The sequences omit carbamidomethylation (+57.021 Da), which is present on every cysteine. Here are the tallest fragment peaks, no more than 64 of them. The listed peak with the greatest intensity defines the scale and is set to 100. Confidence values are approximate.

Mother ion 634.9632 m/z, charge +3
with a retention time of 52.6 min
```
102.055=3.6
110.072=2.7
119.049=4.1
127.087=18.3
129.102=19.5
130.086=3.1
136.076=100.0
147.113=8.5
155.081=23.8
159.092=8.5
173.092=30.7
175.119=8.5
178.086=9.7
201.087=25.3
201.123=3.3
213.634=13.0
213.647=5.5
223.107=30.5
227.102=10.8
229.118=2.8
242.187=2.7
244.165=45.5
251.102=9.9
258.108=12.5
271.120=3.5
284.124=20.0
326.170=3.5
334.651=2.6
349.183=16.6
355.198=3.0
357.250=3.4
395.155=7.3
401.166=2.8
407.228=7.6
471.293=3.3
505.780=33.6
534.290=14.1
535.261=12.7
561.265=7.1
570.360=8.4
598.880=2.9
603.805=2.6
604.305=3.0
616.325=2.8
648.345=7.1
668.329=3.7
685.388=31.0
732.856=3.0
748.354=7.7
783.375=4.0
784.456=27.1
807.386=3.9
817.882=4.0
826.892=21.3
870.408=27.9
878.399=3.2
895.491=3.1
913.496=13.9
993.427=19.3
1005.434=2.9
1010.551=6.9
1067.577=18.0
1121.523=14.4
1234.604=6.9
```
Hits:
* YSSTETLKDDDLWSSR (prob. 0.99)
Formula: C81H123N21O32; Monoisotopic mass: 1901.8643 Da; Error: +1.8 ppm; Backbone bonds with an ion: 13 of 15; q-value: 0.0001; Protein: Rho guanine nucleotide exchange factor 17 (Arhgef17, Q80U35); Position in protein: 387-402; Taxon: Mus musculus
Explained peaks: imm. E (102.055), imm. Y (136.076), imm. W (159.092), y1 (175.119), a2 (223.107), b2 (251.102), y3 (349.183), y4 (535.261), y9(2+) (561.265), y5 (648.345), y11(2+) (668.329), y12(2+) (732.856), y13(2+) (783.375), y14-H2O(2+) (817.882), y14(2+) (826.892), y15(2+) (870.408), y7 (878.399), y8 (993.427), y9 (1121.523), y10 (1234.604)

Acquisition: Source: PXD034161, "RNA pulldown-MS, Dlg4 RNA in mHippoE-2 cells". The biological source of the sample is Mus musculus. The study seeks RNA-binding proteins that prefer m6A-modified RNA, using a biotinylated RNA bait from a known m6A site in the Dlg4 (PSD-95) mRNA 3'-UTR. Lysates of a mouse hippocampal cell line were pulled down with m6A-RNA, unmodified A-RNA or no RNA, and the eluates were compared by proteomics. The sample: strain: mHippoE-2; material: hippocampal cell line lysate; extract: RNA pulldown, streptavidin-agarose, biotin elution. Enzyme used for proteolysis: trypsin. Acquisition instrument: Q Exactive HF.